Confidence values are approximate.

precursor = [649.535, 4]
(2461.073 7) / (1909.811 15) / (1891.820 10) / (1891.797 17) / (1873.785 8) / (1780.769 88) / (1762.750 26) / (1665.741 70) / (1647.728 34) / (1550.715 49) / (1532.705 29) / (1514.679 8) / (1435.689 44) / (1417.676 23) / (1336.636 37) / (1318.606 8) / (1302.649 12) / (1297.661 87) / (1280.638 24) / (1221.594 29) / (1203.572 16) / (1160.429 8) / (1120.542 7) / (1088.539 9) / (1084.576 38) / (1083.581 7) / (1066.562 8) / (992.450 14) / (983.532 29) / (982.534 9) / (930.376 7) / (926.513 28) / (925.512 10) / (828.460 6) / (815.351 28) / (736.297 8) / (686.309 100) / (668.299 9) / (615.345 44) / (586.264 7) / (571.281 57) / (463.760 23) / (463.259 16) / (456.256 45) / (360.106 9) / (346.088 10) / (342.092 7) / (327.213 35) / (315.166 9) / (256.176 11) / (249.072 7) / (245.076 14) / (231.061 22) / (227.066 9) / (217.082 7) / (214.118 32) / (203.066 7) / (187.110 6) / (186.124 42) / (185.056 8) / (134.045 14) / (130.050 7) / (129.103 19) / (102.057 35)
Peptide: RVAEDDEDDDVDTKKQKTEEDD
Match confidence: confident, 99%
Elemental formula: C102H163N29O50
Theoretical neutral mass: 2594.1104 Da
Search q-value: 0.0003
Precursor neutral mass: 2594.111 Da
Stretches of unproven order: R1-V2, V11-D12, K15-Q16, K17-E20
Peaks accounted for: b6 (686.309) | y15 (1780.769) | y14 (1665.741) | b5 (571.281) | y13 (1550.715) | b4 (456.256) | y12 (1435.689) | b3 (327.213) | y14-H2O (1647.728) | y13-H2O (1532.705) | y10 (1221.594) | b7 (815.351) | y15-H2O (1762.750) | y12-H2O (1417.676) | y2-H2O (231.061) | y16-H2O (1891.797) | y10-H2O (1203.572) | y16 (1909.811) | y8 (992.450) | y1 (134.045) | int. ED (245.076) | b2 (256.176) | int. DDD (346.088) | b6-H2O (668.299) | int. ED-H2O (227.066) | y3-H2O (360.106) | y11-H2O (1318.606) | y6 (736.297) | b10 (1160.429) | y9 (1120.542) | b8 (930.376) | int. DT (217.082) | y2 (249.072)

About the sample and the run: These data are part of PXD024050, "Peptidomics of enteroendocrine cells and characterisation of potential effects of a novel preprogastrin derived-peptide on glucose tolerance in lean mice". Sample origin: Mus musculus. The peptides were not produced by a protease digestion step. Tandem mass spectra were obtained on Q Exactive.